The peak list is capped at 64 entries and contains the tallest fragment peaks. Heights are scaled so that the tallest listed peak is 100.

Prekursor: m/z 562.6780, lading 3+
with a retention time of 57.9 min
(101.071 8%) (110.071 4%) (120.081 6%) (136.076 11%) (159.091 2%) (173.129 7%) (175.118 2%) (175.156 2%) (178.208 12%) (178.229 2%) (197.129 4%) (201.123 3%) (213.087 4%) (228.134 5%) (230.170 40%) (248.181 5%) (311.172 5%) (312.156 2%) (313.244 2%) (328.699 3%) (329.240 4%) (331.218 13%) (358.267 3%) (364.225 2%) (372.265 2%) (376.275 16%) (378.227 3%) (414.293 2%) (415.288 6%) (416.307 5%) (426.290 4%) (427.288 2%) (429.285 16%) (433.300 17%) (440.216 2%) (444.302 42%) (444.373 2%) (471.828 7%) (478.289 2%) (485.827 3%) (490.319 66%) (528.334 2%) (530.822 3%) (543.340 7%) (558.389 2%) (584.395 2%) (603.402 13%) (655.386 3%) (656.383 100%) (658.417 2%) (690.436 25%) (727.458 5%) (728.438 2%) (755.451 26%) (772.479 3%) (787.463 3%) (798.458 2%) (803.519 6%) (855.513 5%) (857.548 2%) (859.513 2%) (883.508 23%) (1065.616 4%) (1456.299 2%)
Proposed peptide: (+229.16)-TIPDVQISLGGK(+229.16)
Estimated confidence: near certain, 99%
Elemental formula: C70[13C]8H134N16[15N]2O22
Theoretical neutral mass: 1685.0129 Da
Error: -0.4 ppm
Explained intensity: 76%
Protein match: Titin (Ttn, A2ASS6)
Stretches of unproven order: P3-D4
Interpreted peaks: 101.071 (imm(Q)); 173.129 (IS-CO internal); 201.123 (IS internal); 213.087 (PD internal); 228.134 (VQ internal); 230.170 (intact tag); 312.156 (PDV internal); 331.218 (b1); 358.267 (y1-H2O); 376.275 (y1); 415.288 (y2-H2O); 416.307 (a2); 426.290 (b2-H2O); 433.300 (y2); 440.216 (PDVQ internal); 444.302 (b2); 490.319 (y3); 603.402 (y4); 656.383 (b4); 690.436 (y5); 727.458 (a5); 755.451 (b5); 803.519 (y6); 855.513 (a6); 883.508 (b6); 1065.616 (b8-H2O)

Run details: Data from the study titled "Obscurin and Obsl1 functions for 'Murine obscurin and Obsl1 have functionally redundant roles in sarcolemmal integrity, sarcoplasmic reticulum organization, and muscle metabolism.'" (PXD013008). Source species: Mus musculus. Sample details: run type: fraction series; material: soleus muscle. The protease used was trypsin. Instrument: LTQ Orbitrap Elite, HCD.